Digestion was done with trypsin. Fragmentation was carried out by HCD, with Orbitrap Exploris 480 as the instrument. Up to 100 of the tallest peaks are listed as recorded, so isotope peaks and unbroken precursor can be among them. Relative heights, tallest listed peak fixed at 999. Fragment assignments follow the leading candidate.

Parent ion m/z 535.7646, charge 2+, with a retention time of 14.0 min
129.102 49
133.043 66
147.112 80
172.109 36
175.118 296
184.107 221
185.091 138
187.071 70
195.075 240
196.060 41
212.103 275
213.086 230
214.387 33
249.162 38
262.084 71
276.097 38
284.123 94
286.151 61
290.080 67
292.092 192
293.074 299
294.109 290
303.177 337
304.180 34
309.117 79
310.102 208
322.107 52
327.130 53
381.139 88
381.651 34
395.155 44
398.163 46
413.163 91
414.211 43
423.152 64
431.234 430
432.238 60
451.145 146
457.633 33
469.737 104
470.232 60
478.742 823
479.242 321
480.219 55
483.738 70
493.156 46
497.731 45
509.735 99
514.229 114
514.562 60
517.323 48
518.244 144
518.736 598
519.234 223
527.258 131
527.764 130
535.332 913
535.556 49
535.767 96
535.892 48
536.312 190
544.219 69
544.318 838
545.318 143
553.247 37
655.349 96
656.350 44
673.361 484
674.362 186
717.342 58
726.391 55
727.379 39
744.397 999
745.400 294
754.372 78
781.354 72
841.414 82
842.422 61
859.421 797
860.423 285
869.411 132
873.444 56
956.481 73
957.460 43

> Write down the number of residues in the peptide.
It contains 9 residues.

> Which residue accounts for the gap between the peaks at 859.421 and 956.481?
The gap amounts to 97.060; the matching residue is proline (P) at residue mass 97.053.

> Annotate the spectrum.
y1 (175.118); a2 (184.107); internal PD-CO (185.091); internal DA (187.071); b2-NH3 (195.075); b2 (212.103); internal PD (213.086); internal PDA (284.123); y2-NH3 (286.151); y2 (303.177); y2 M+1 (304.180); b3-H2O (309.117); b3-NH3 (310.102); b3 (327.130); b4-NH3 (381.139); b4 (398.163); internal PDAE (413.163); y3-NH3 (414.211); y3 (431.234); y3 M+1 (432.238); y8-H2O^2 (469.737); y8-NH3^2 (470.232); y8^2 (478.742); y8^2 M+1 (479.242); p^2 (535.767); y4 (544.318); y4 M+1 (545.318); y5-H2O (655.349); y5-H2O M+1 (656.350); y5 (673.361); y5 M+1 (674.362); y6-H2O (726.391); y6 (744.397); y6 M+1 (745.400); y7-H2O (841.414); y7-H2O M+1 (842.422); y7 (859.421); y7 M+1 (860.423); y8 (956.481)

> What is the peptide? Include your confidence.
NPDAELQQR
How sure: very strong

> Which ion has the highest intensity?
The peak at m/z 744.397 is assigned to y6, which represents the last 6 residues (AELQQR), charge 1+.

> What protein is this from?
AP-2 complex subunit alpha (apa-2, Q22601), residues 570 to 578.